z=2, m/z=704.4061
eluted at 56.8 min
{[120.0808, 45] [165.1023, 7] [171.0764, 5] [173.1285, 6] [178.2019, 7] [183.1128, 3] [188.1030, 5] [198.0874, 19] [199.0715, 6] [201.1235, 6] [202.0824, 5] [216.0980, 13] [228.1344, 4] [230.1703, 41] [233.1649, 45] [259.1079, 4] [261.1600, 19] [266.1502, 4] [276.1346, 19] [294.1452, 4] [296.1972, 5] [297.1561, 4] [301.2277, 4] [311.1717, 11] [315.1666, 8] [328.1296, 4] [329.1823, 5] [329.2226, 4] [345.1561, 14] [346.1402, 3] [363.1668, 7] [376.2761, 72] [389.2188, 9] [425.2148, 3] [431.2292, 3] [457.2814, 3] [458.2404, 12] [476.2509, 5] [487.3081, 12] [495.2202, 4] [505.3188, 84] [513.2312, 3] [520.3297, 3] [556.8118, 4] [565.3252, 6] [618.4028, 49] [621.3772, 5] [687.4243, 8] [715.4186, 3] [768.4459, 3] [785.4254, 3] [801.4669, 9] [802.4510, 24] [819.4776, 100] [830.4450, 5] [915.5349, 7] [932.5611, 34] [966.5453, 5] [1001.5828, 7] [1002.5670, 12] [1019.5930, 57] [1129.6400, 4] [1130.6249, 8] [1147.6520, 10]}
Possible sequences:
- LFQSLNSLEK(tmt) (near certain, 99%)
Formula: C61[13C]4H107N14[15N]O19
Calculated monoisotopic mass: 1406.7972 Da
Error: +0.3 ppm
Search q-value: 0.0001
From protein: Alpha-mannosidase 2 (Man2a1, P27046)
Precursor neutral mass: 1406.798 Da
Labelled peaks: 819.4776 [y5]; 505.3188 [y2]; 376.2761 [y1]; 1019.5930 [y7]; 618.4028 [y3]; 233.1649 [a2]; 120.0808 [F immonium]; 230.1703 [tag ion]; 932.5611 [y6]; 802.4510 [y5-NH3]; 198.0874 [int. QS-H2O]; 261.1600 [b2]; 276.1346 [int. FQ]; 345.1561 [int. FQS-H2O]; 216.0980 [int. QS]; 487.3081 [y2-H2O]; 458.2404 [b4-H2O]; 1002.5670 [y7-NH3]; 311.1717 [int. QSL-H2O]; 1147.6520 [y8]; 389.2188 [b3]; 801.4669 [y5-H2O]; 1130.6249 [y8-NH3]; 687.4243 [y4-H2O]; 315.1666 [int. SLN]; 1001.5828 [y7-H2O]; 363.1668 [int. FQS]; 915.5349 [y6-NH3]; 173.1285 [int. SL-CO]; 565.3252 [y8-H2O 2+]; 201.1235 [int. SL]; 476.2509 [b4]; 329.1823 [int. QSL]; 188.1030 [int. QS-CO]; 202.0824 [int. NS]; 228.1344 [int. LN]; 297.1561 [int. SLN-H2O]; 1129.6400 [y8-H2O]; 183.1128 [int. SL-H2O]

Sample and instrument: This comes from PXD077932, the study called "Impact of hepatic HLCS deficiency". The sample was prepared from Mus musculus. Experimental condition: run type: fraction series; material: liver; genotype: Hlcs floxed; time: 24 h fasted; tmt mix: eGFP-injected control and iCre-injected Hlcs liver knockout; fraction: 6. Digestion protease: trypsin. Instrument: Orbitrap Fusion Lumos, HCD.